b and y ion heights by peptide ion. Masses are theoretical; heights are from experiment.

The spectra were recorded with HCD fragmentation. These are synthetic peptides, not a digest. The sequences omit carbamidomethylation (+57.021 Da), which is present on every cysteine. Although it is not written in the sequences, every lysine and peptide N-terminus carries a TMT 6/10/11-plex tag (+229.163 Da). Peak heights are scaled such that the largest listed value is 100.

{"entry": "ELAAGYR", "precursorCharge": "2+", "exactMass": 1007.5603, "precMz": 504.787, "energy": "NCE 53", "msms": {"359.21": [100.0, "b1"], "175.12": [73.0, "y1"], "472.30": [66.0, "b2"], "543.33": [58.0, "b3"], "614.37": [14.0, "b4"], "650.36": [8.0, "y6"], "395.20": [6.0, "y3"], "466.24": [6.0, "y4"], "537.28": [6.0, "y5"], "338.18": [5.0, "y2"], "671.39": [5.0, "b5"], "269.14": [4.0, "y5(2+)"]}}

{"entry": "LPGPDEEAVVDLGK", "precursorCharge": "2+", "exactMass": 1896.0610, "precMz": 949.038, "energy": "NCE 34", "msms": {"343.25": [100.0, "b1"], "546.38": [35.0, "y3"], "777.91": [32.0, "y13(2+)"], "433.30": [18.0, "y2"], "661.41": [15.0, "y4"], "760.48": [14.0, "y5"], "1554.82": [12.0, "y13"], "376.28": [9.0, "y1"], "709.41": [7.0, "b5"], "930.58": [7.0, "y7"], "859.55": [6.0, "y6"], "497.33": [5.0, "b3"], "1188.67": [5.0, "y9"], "1059.62": [4.0, "y8"], "1351.69": [4.0, "b11"], "440.31": [3.0, "b2"], "967.49": [2.0, "b7"], "1038.53": [2.0, "b8"], "1137.60": [2.0, "b9"], "1400.75": [2.0, "y11"], "1457.77": [2.0, "y12"], "700.88": [1.0, "y11(2+)"], "838.45": [1.0, "b6"], "1236.67": [1.0, "b10"]}}

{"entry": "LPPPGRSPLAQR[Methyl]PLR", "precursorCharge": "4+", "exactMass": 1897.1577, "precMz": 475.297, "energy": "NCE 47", "msms": {"343.25": [100.0, "b1"], "175.12": [31.0, "y1"], "385.26": [9.0, "y3"], "424.27": [7.0, "b6(2+)"], "486.96": [7.0, "y13(3+)"], "288.20": [4.0, "y2"], "440.31": [4.0, "b2"], "482.81": [4.0, "y8(2+)"], "467.79": [3.0, "b7(2+)"], "519.31": [3.0, "y14(3+)"], "526.32": [3.0, "y9(2+)"], "681.41": [3.0, "y12(2+)"], "454.61": [2.0, "y12(3+)"], "572.86": [2.0, "b9(2+)"], "434.28": [1.0, "y7(2+)"], "608.37": [1.0, "b10(2+)"], "729.94": [1.0, "y13(2+)"]}}

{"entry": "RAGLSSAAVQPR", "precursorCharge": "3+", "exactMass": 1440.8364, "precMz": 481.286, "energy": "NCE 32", "msms": {"472.28": [100.0, "b8(2+)"], "585.84": [60.0, "b10(2+)"], "570.34": [59.0, "y5"], "521.81": [52.0, "b9(2+)"], "499.30": [41.0, "y4"], "641.37": [38.0, "y6"], "728.40": [31.0, "y7"], "436.76": [28.0, "b7(2+)"], "272.17": [22.0, "y2"], "400.23": [21.0, "y3"], "815.44": [20.0, "y8"], "401.24": [17.0, "b6(2+)"], "943.55": [15.0, "b8"], "175.12": [12.0, "y1"], "357.73": [9.0, "b5(2+)"], "1042.62": [9.0, "b9"], "193.64": [5.0, "b1(2+)"], "872.52": [5.0, "b7"], "257.67": [4.0, "b3(2+)"], "634.37": [4.0, "b11(2+)"], "985.54": [4.0, "y10"], "1056.58": [4.0, "y11"], "314.21": [3.0, "b4(2+)"], "627.41": [3.0, "b4"], "801.48": [3.0, "b6"], "250.15": [2.0, "y4(2+)"], "514.33": [2.0, "b3"], "714.45": [2.0, "b5"], "928.52": [2.0, "y9"], "1170.68": [2.0, "b10"], "285.67": [1.0, "y5(2+)"], "321.19": [1.0, "y6(2+)"]}}

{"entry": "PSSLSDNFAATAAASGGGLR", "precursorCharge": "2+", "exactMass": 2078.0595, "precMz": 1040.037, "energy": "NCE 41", "msms": {"1263.64": [100.0, "y14"], "816.43": [77.0, "b6"], "930.47": [71.0, "b7"], "501.29": [55.0, "b3"], "175.12": [49.0, "y1"], "931.50": [32.0, "y11"], "414.26": [31.0, "b2"], "1077.54": [28.0, "b8"], "1465.70": [28.0, "y16"], "614.37": [27.0, "b4"], "1149.60": [26.0, "y13"], "759.41": [25.0, "y9"], "1002.53": [25.0, "y12"], "1148.58": [25.0, "b9"], "860.46": [21.0, "y10"], "1219.62": [21.0, "b10"], "701.40": [18.0, "b5"], "688.37": [15.0, "y8"], "546.30": [14.0, "y6"], "617.34": [14.0, "y7"], "1378.67": [13.0, "y15"], "459.27": [12.0, "y5"], "1578.79": [8.0, "y17"], "345.22": [7.0, "y3"], "1665.82": [7.0, "y18"], "402.25": [6.0, "y4"], "1320.66": [6.0, "b11"], "1391.70": [6.0, "b12"], "1752.85": [6.0, "y19"], "288.20": [4.0, "y2"], "575.30": [4.0, "y13(2+)"]}}

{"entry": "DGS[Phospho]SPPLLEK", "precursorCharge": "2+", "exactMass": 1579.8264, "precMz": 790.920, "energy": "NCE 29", "msms": {"925.59": [100.0, "y6"], "376.28": [64.0, "y1"], "1012.62": [57.0, "y7"], "345.20": [42.0, "b1"], "505.32": [29.0, "y2"], "828.54": [27.0, "y5"], "618.40": [26.0, "y3"], "402.22": [18.0, "b2"], "463.30": [16.0, "y6(2+)"], "656.25": [12.0, "b4"], "569.22": [10.0, "b3"], "963.44": [6.0, "b7"], "1205.57": [6.0, "b9"], "1236.64": [6.0, "y9"], "731.49": [5.0, "y4"], "1076.52": [5.0, "b8"], "753.30": [2.0, "b5"], "1179.62": [2.0, "y8"]}}

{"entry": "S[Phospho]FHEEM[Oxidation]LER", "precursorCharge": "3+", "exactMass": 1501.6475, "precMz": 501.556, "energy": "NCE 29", "msms": {"341.15": [100.0, "b3(2+)"], "405.67": [61.0, "b4(2+)"], "470.19": [60.0, "b5(2+)"], "175.12": [49.0, "y1"], "822.37": [36.0, "y6"], "693.32": [34.0, "y5"], "543.71": [31.0, "b6(2+)"], "564.28": [25.0, "y4"], "397.17": [24.0, "b1"], "417.25": [24.0, "y3"], "553.75": [20.0, "y8(2+)"], "304.16": [17.0, "y2"], "681.30": [12.0, "b3"], "664.78": [9.0, "b8(2+)"], "600.25": [6.0, "b7(2+)"], "282.64": [3.0, "y4(2+)"], "411.69": [3.0, "y6(2+)"]}}

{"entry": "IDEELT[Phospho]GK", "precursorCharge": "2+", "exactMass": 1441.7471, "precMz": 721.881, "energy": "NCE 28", "msms": {"433.30": [100.0, "y2"], "458.28": [38.0, "b2"], "343.25": [23.0, "b1"], "716.37": [19.0, "b4"], "829.45": [18.0, "b5"], "376.28": [17.0, "y1"], "587.32": [16.0, "b3"], "985.48": [5.0, "y6"], "727.40": [3.0, "y4"]}}

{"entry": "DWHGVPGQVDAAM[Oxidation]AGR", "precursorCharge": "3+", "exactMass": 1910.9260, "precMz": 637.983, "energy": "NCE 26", "msms": {"544.76": [100.0, "y11(2+)"], "363.18": [75.9, "b4(2+)"], "824.43": [72.2, "b5"], "412.72": [59.3, "b5(2+)"], "1088.52": [33.3, "y11"], "707.31": [22.2, "y7"], "725.36": [18.5, "b4"], "553.78": [14.8, "b8(2+)"], "806.38": [14.8, "y8"], "334.67": [11.1, "b3(2+)"], "592.29": [11.1, "y6"], "603.32": [9.3, "b9(2+)"], "991.46": [9.3, "y10"], "668.34": [7.4, "b3"], "345.20": [5.6, "b1"], "521.25": [5.6, "y5"], "489.75": [3.7, "b7(2+)"], "531.28": [3.7, "b2"], "594.30": [3.7, "y12(2+)"], "660.83": [3.7, "b10(2+)"], "934.44": [3.7, "y9"], "303.18": [1.9, "y3"], "450.21": [1.9, "y4"], "461.24": [1.9, "b6(2+)"], "696.35": [1.9, "b11(2+)"]}}

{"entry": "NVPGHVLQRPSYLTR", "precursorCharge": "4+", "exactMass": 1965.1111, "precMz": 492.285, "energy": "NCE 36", "msms": {"616.86": [100.0, "y10(2+)"], "597.36": [98.0, "b4"], "567.32": [91.0, "y9(2+)"], "443.28": [65.0, "b2"], "344.21": [37.0, "b1"], "175.12": [34.0, "y1"], "367.71": [31.0, "b5(2+)"], "736.40": [31.0, "y6"], "713.90": [29.0, "y12(2+)"], "762.43": [20.0, "y13(2+)"], "457.26": [18.0, "y11(3+)"], "510.78": [14.0, "y8(2+)"], "685.39": [13.0, "y11(2+)"], "417.25": [7.0, "b6(2+)"], "734.41": [7.0, "b5"], "540.33": [6.0, "b3"], "552.31": [6.0, "y4"], "508.62": [5.0, "y13(3+)"], "639.35": [5.0, "y5"], "368.70": [4.0, "y6(2+)"], "389.25": [4.0, "y3"], "476.27": [3.0, "y12(3+)"], "789.44": [3.0, "b12(2+)"], "276.17": [2.0, "y2"], "410.91": [2.0, "b9(3+)"], "446.75": [2.0, "y7(2+)"], "472.28": [2.0, "b11(3+)"], "537.82": [2.0, "b8(2+)"], "833.48": [2.0, "b6"], "526.63": [1.0, "b12(3+)"], "564.32": [1.0, "b13(3+)"], "598.01": [1.0, "b14(3+)"], "615.87": [1.0, "b9(2+)"], "664.39": [1.0, "b10(2+)"], "811.96": [1.0, "y14(2+)"]}}

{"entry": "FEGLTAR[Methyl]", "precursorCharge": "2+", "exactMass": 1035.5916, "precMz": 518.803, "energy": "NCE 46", "msms": {"189.13": [100.0, "y1"], "563.30": [66.0, "b3"], "506.28": [28.0, "b2"], "676.39": [25.0, "b4"], "377.24": [24.0, "b1"], "531.32": [22.0, "y5"], "260.17": [11.0, "y2"], "660.37": [8.0, "y6"], "777.43": [6.0, "b5"], "361.22": [5.0, "y3"], "474.30": [2.0, "y4"], "848.47": [2.0, "b6"]}}

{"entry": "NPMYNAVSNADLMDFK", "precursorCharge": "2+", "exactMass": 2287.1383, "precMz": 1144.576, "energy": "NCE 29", "msms": {"523.34": [100.0, "y2"], "344.21": [80.0, "b1"], "882.50": [41.0, "y5"], "1019.52": [40.0, "b7"], "1269.63": [36.0, "y9"], "972.97": [30.0, "y15(2+)"], "735.37": [28.0, "b4"], "920.45": [24.0, "b6"], "376.28": [23.0, "y1"], "572.31": [21.0, "b3"], "1406.66": [21.0, "b11"], "638.37": [20.0, "y3"], "849.41": [20.0, "b5"], "769.41": [14.0, "y4"], "997.52": [14.0, "y6"], "1368.70": [14.0, "y10"], "1765.81": [14.0, "b14"], "1439.74": [12.0, "y11"], "1182.60": [11.0, "y8"], "1553.78": [11.0, "y12"], "1068.56": [9.0, "y7"], "1106.55": [8.0, "b8"], "1944.94": [7.0, "y15"], "1291.63": [6.0, "b10"], "1220.59": [5.0, "b9"], "1519.74": [5.0, "b12"], "441.27": [4.0, "b2"], "1716.85": [4.0, "y13"]}}

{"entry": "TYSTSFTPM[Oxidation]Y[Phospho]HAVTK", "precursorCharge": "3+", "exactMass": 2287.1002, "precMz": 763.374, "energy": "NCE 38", "msms": {"647.43": [100.0, "y4"], "477.32": [87.0, "y2"], "576.39": [84.0, "y3"], "1017.51": [64.0, "b7"], "376.28": [44.0, "y1"], "769.39": [39.0, "b5"], "916.46": [37.0, "b6"], "636.31": [31.0, "y8(2+)"], "784.49": [30.0, "y5"], "392.75": [21.0, "y5(2+)"], "682.36": [18.0, "b4"], "331.22": [16.0, "b1"], "514.26": [16.0, "y6(2+)"], "494.28": [13.0, "b2"], "581.31": [12.0, "b3"], "1027.52": [9.0, "y6"], "821.35": [5.0, "b11(2+)"], "686.83": [3.0, "y9(2+)"], "856.87": [3.0, "b12(2+)"], "1271.61": [3.0, "y8"], "1261.60": [2.0, "b9"]}}

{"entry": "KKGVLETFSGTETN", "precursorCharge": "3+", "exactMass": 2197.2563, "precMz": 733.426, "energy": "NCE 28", "msms": {"234.11": [100.0, "y2"], "983.08": [89.8, "b12(2+)"], "133.06": [61.6, "y1"], "918.56": [39.8, "b11(2+)"], "796.01": [33.3, "b8(2+)"], "839.53": [28.2, "b9(2+)"], "868.04": [26.9, "b10(2+)"], "722.48": [24.4, "b7(2+)"], "671.95": [23.1, "b6(2+)"], "1033.61": [23.1, "b13(2+)"], "363.15": [7.7, "y3"], "550.89": [7.7, "b4(2+)"], "607.43": [5.1, "b5(2+)"], "608.25": [3.8, "y6"], "464.20": [2.6, "y4"], "472.85": [2.6, "b2(2+)"], "521.22": [2.6, "y5"], "587.43": [2.6, "b1"], "501.36": [1.3, "b3(2+)"], "755.32": [1.3, "y7"]}}